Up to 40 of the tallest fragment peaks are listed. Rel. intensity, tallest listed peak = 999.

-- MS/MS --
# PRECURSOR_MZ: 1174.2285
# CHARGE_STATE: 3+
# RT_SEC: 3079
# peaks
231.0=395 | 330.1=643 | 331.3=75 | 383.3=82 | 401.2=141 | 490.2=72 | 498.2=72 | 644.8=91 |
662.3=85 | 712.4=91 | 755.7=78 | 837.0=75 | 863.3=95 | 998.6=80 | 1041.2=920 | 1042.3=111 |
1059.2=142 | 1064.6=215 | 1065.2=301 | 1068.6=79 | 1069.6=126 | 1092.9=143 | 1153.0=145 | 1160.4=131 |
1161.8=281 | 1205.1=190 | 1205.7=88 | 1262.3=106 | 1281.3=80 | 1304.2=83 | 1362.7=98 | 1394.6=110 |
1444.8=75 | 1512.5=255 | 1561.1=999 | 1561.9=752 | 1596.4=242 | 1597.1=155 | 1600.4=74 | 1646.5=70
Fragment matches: 490.2 is y4, 662.3 is y6, 644.8 is y12++, 1444.8 is y14, 1068.6 is y20++, 1161.8 is y21++, 1205.1 is y22++, 1512.5 is y28++, 1561.1 is y29++, 1041.2 is y29+++, 1596.4 is y30++, 1064.6 is y30+++, 231.0 is b2, 330.1 is b3, 401.2 is b4, 498.2 is b5, 1160.4 is b22++, 383.3 is b4-H2O, 1153.0 is y21-NH3++ or y21-H2O++
Candidate: TEVAPGEDVTLSWDVFNTDGVSINALKGDNNDK
Confidence: fairly confident, 90%
Not ruled out: none in contention
Bond coverage: 12 of 32
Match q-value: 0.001
Organism: Ruminiclostridium cellulolyticum
Residues the ladder does not order: T1-E2, G6-L11, D14-D19, G20-V21, I23-K27, G28-D29, N30-K33

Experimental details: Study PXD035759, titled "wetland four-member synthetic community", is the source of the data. Sample details: organism: Ruminiclostridium cellulolyticum + Desulfovibrio vulgaris + Methanospirillum hungatei + Methanosaeta concilii; strain: H10 + Hildenborough + JF-1 + GP6; material: cells (quad-culture cell pellet); medium: modified VM medium with 10 g/L cellulose. The protease here was trypsin. Fragmentation: HCD; instrument: LTQ Orbitrap Elite. Fragment masses are of low resolution, good to about 0.5 m/z.